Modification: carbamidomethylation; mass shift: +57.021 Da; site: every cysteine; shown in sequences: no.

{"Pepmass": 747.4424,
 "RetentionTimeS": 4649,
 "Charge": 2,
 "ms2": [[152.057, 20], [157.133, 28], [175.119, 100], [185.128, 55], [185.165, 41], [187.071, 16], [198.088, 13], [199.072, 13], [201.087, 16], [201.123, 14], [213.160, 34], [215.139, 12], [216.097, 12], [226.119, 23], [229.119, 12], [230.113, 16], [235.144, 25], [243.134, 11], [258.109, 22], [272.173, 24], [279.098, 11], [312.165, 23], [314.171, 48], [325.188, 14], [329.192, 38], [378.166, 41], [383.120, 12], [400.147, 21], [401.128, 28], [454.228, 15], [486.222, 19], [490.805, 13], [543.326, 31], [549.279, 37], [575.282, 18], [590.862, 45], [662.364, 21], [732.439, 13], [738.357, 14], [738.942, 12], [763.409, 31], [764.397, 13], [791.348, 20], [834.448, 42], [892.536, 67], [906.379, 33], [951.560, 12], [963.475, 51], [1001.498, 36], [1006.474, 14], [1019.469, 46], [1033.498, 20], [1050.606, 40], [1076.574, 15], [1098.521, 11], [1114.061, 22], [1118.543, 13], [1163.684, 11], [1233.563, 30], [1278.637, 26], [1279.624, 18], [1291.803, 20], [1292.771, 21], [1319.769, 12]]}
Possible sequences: {"LAELSAPLRPASLR": 0.90}
Modified residues: none
Monoisotopic mass: 1492.8726 Da
Precursor mass error: -1.5 ppm
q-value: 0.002
Precursor neutral mass: 1492.870 Da
Residues the ladder does not order: L1-A2, L4-S5, A6-R9, P10-L13
Identified fragments: a2 = 157.13 | y1 = 175.12 | b2 = 185.13 | b3 = 314.17 | y9^2 = 490.81 | y5 = 543.33 | y11^2 = 590.86 | y8-NH3 = 892.54 | b9 = 951.56 | y10-NH3 = 1050.61 | y11-NH3 = 1163.68 | b13 = 1319.77
Apparently also in the isolation window: QSSDIEATLGYPGR (2+, m/z 747.36): b2 = 216.10 | y3 = 329.19 | y5 = 549.28 | y6 = 662.36 | y7 = 763.41 | y8 = 834.45 | y10 = 1076.57 | y12 = 1278.64

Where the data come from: The study covers Alteromonas macleodii and Ruegeria pomeroyi DSS-3. Protein cleavage by trypsin. MS/MS acquired on Orbitrap Fusion.